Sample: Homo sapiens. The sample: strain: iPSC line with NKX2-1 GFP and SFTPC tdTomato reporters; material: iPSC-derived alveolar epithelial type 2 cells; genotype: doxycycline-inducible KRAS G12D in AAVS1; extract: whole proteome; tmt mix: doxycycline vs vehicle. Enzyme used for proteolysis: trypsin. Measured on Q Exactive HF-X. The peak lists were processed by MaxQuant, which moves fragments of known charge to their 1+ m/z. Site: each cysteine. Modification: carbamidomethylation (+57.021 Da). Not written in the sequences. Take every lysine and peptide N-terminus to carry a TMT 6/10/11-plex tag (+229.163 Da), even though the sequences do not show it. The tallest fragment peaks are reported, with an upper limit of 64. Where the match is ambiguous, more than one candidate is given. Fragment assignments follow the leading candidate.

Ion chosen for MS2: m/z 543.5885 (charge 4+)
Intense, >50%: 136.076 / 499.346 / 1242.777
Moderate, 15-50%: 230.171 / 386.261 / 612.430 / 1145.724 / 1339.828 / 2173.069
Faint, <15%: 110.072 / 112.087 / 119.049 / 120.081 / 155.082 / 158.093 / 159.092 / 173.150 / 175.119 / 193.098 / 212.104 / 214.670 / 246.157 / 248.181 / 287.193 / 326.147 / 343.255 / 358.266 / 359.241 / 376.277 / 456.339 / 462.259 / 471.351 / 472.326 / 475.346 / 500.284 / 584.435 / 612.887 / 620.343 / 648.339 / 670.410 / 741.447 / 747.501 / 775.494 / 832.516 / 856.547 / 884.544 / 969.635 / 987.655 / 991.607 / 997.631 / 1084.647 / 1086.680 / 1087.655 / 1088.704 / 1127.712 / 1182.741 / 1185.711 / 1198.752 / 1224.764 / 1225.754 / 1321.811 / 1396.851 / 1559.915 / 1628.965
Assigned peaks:
175.119	y1
246.157	y2
359.241	y3
472.326	y4
987.655	y7
1088.704	y8
1145.724	y9
1242.777	y10
1339.828	y11
1396.851	y12
1559.915	y13
287.193	b1
386.261	b2
499.346	b3
612.430	b4
775.494	b5
832.516	b6
158.093	y1-17
969.635	y7-18
1127.712	y9-18
1224.764	y10-18
1225.754	y10-17
612.887	y10-18(2+)
1321.811	y11-18
884.544	y15-18(2+)
358.266	a2
471.351	a3
584.435	a4
747.501	a5
155.082	int(GP)
670.410	int(PGTGK)
112.087	Imm-R-17
136.076	Imm-Y
230.171	whole tag
Sequence: GVLLYGPPGTGKTLLAR (prob. 0.99)
Formula: C95[13C]8H173N23[15N]2O25
Matched intensity: 80%
Cleavages seen: 14 of 16
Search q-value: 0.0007
Organism: Homo sapiens
Observed mass: 2170.325 Da
Order not fixed by the main ion series: G11-T13